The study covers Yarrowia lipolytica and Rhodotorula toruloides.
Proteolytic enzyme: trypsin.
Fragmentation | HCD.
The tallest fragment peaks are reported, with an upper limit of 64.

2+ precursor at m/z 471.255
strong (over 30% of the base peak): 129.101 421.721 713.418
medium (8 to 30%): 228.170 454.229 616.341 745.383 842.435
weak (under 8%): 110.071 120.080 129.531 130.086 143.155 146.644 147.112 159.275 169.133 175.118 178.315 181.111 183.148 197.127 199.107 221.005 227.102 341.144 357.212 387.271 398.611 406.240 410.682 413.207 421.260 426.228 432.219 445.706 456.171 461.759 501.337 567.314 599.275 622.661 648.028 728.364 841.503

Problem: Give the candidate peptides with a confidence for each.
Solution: VPENDLVR
Estimated confidence: 95%

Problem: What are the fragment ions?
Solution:
175.118  y1
387.271  y3
616.341  y5
745.383  y6
842.435  y7
421.721  y7++
197.127  b2
413.207  y7-NH3++
169.133  a2
341.144  int(PEN)
456.171  int(PEND)

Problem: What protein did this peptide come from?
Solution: BY PROTMAP: gi|342319741|gb|EGU11688.1| Proteophosphoglycan ppg4 [Rhodotorula glutinis ATCC 204091] (FGENESH: predicted gene_6.438, A0A0K3CGH8, Rhodotorula toruloides), residues 421 to 428 (other genes whose proteins hold it: 3).

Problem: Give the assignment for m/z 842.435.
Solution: Peak at m/z 842.435, assigned y7: the last 7 residues (PENDLVR), charge 1+.